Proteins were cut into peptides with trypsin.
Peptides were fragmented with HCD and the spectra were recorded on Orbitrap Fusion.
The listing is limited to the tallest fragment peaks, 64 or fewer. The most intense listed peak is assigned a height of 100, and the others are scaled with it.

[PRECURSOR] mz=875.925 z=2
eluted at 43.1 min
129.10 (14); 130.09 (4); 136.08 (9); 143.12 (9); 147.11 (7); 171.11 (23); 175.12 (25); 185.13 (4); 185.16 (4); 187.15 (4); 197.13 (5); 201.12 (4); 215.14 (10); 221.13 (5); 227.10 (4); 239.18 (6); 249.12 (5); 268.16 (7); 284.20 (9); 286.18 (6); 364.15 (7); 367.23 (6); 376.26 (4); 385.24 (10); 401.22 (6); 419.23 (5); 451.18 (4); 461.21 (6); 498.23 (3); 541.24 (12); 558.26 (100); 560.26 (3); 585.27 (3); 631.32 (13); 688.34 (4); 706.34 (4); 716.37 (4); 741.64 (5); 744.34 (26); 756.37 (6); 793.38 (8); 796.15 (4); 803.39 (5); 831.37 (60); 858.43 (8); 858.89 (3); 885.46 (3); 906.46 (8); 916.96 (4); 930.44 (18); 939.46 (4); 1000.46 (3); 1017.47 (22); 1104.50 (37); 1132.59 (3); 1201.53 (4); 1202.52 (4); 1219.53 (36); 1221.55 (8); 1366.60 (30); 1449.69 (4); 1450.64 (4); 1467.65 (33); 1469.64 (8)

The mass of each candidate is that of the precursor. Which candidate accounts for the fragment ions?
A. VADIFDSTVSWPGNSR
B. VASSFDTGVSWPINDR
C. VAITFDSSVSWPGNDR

Select C (VAITFDSSVSWPGNDR). For the b and y ions, the match counts are 3 for A, 2 for B and 14 for C.

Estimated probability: 0.99
Peak identities: 143.12 [a(2)], 171.11 [b(2)], 175.12 [y(1)], 185.13 [int AI], 187.15 [int IT-CO], 197.13 [int IT-H2O], 215.14 [int IT], 221.13 [int TF-CO], 249.12 [int TF], 268.16 [int AIT-H2O], 284.20 [b(3)], 286.18 [int AIT], 364.15 [int TFD], 367.23 [b(4)-H2O], 385.24 [b(4)], 451.18 [int TFDS], 461.21 [y(4)], 541.24 [y(5)-NH3], 558.26 [y(5)], 716.37 [b(7)-H2O], 744.34 [y(6)], 803.39 [b(8)-H2O], 831.37 [y(7)], 930.44 [y(8)], 1017.47 [y(9)], 1104.50 [y(10)], 1219.53 [y(11)], 1366.60 [y(12)], 1467.65 [y(13)]